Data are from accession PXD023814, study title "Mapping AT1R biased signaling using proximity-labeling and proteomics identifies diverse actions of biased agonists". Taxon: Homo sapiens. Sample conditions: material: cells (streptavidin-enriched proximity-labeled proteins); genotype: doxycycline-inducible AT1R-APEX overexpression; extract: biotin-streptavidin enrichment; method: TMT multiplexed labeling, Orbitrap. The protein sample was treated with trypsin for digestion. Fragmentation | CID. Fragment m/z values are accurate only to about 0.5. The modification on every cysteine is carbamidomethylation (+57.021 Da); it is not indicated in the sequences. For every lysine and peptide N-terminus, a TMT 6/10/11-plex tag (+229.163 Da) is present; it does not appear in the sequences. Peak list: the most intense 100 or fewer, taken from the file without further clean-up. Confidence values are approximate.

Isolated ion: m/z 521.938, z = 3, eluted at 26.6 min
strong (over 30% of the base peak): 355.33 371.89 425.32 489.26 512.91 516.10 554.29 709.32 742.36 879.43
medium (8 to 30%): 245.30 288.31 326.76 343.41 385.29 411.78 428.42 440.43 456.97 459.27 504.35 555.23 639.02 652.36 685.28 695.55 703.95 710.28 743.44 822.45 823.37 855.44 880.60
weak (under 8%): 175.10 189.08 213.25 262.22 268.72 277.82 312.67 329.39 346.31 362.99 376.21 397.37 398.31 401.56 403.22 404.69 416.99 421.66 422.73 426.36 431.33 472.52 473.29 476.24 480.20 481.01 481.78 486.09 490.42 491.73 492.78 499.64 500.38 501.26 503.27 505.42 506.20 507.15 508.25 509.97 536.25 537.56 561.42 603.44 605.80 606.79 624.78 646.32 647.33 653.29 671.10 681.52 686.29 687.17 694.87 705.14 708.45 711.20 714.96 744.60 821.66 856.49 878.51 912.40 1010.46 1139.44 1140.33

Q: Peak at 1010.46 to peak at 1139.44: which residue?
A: The interval measures 128.98 and matches glutamate (E), residue mass 129.04.

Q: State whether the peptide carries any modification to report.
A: No, none.

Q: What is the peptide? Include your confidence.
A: VCYGLGMEHLR
Assignment confidence: 99%

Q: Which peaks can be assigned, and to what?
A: [(709.32, "b4+"), (742.36, "y6+"), (371.89, "y6++"), (554.29, "y4+"), (425.32, "y3+"), (489.26, "b2+"), (516.10, "p-H2O+++"), (355.33, "b4++"), (879.43, "b6+"), (822.45, "b5+"), (685.28, "y5+"), (743.44, "y6+ iso1"), (710.28, "b4+ iso1"), (440.43, "b6++"), (428.42, "y7++"), (639.02, "b9++"), (695.55, "b10++"), (456.97, "y8++"), (288.31, "y2+"), (343.41, "y5++"), (555.23, "y4+ iso1"), (880.60, "b6+ iso1"), (652.36, "b3+"), (326.76, "b3++"), (411.78, "b5++"), (245.30, "b2++"), (823.37, "b5+ iso1"), (855.44, "y7+"), (490.42, "b2+ iso1"), (426.36, "y3+ iso1"), (912.40, "y8+"), (175.10, "y1+"), (653.29, "b3+ iso1"), (1010.46, "b7+"), (536.25, "y4-H2O+"), (1139.44, "b8+"), (856.49, "y7+ iso1")]

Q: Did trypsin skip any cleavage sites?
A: None present.